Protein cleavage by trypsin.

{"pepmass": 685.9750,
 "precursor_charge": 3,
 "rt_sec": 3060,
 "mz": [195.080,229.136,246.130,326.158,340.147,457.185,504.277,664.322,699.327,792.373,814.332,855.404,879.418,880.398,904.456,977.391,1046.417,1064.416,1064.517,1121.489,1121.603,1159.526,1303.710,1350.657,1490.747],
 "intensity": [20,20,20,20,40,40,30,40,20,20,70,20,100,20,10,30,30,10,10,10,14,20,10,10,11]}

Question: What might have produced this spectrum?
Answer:
#1 HGFDLEDYSLSQC[Carbamidomethyl]TLDR | firm

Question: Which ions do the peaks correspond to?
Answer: y4 at 504.28; y5 +C[Carbamidomethyl] at 664.32; y6 +Q at 792.37; y7 +S at 879.42; b2 +HG at 195.08; b4 +FD at 457.19; b6 +LE at 699.33; b7 +D at 814.33; b8 +Y at 977.39; b9 +S at 1064.42; b9-H2O at 1046.42; b10-H2O at 1159.53

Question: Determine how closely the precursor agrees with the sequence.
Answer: Error +1.4 ppm vs. calculated m/z 685.9741.

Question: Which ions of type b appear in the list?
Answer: b2, b4, b6, b7, b8 and b9.

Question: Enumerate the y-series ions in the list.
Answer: y4, y5, y6 and y7.